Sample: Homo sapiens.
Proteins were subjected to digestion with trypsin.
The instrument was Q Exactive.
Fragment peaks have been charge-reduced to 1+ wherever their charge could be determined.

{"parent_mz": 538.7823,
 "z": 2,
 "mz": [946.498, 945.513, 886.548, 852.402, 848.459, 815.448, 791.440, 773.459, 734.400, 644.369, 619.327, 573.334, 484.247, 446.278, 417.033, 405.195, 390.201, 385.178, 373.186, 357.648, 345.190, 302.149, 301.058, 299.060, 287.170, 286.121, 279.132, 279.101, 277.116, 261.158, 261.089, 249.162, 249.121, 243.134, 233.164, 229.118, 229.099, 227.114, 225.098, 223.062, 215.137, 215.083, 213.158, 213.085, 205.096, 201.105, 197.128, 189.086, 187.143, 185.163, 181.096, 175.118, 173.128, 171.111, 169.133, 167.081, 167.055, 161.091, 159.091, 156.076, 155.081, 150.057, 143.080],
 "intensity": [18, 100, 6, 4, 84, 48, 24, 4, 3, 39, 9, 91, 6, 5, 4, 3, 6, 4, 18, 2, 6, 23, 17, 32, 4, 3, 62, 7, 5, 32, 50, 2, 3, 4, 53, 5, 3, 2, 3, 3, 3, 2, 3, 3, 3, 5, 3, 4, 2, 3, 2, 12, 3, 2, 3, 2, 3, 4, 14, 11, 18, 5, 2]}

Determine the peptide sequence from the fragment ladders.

Precursor (2+) at m/z 538.7823: neutral mass 1075.550 Da.

The y ions, taken from the C-terminus, build up from water plus a proton (19.018):
y1 175.118: +156.100 = R
y ion 573.334: +398.216 = residues left unassigned
y ion 644.369: +71.035 = A
y ion 791.440: +147.071 = F
y ion 848.459: +57.019 = G
y ion 945.513: +97.054 = P
Last y ion to whole peptide (MH+): 131.04 = M

Stepping through the b ions from the N-terminus, beginning from a proton (1.007):
b2 229.099: +228.092 = possibly D + L/I, or E + V, or M + P, or N + N (order not shown)
b3 286.121: +57.022 = G

These singly charged ions give only part of the sequence: MPGFA[gap 398.216]R.

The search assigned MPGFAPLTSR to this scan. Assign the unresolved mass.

- PLTS: calculated 398.217, observed 398.216
Total: 1075.548 Da calculated, 1075.550 Da from the precursor.

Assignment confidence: 99%
Fragment matches: 175.118 (y1); 573.334 (y5); 287.170 (y5(2+)); 644.369 (y6); 791.440 (y7); 848.459 (y8); 945.513 (y9); 229.099 (b2); 286.121 (b3); 345.190 (y3-H2O); 201.105 (a2); 155.081 (int(PG)); 161.091 (int(TS-CO)); 187.143 (int(LT-CO)); 189.086 (int(TS)); 197.128 (int(LT-H2O)); 205.096 (int(GF)); 215.137 (int(LT)); 302.149 (int(PGF)); 373.186 (int(PGFA))